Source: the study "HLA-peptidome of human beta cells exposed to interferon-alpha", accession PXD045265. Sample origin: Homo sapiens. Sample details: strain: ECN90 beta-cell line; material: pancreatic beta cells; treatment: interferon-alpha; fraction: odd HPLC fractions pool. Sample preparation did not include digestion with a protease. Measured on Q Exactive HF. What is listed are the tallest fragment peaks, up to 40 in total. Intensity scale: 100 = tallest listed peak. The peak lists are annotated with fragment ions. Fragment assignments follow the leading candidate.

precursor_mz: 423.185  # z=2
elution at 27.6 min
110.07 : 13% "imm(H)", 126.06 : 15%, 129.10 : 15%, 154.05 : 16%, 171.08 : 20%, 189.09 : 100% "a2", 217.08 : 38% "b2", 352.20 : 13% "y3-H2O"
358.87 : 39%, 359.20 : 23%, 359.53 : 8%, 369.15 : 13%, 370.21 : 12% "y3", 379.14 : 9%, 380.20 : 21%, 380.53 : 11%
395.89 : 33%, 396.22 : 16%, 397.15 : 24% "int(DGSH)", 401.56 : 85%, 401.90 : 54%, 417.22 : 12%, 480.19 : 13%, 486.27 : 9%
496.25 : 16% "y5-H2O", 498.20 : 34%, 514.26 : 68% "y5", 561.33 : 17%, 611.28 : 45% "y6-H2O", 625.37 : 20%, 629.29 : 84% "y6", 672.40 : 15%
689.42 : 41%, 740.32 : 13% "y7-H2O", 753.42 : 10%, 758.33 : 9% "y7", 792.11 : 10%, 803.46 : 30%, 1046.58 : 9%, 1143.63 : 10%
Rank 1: SEDGSHTL (99%)
Molecular formula: C33H52N10O16
Explained intensity: 42%
Backbone bonds with an ion: 4 of 7
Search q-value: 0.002
Protein match: HLA class I histocompatibility antigen, C alpha chain (HLA-C, P10321)
Protein positions: 112-119
Organism: Homo sapiens
Precursor neutral mass: 844.355 Da
Order taken from the database: G4-S5, H6-L8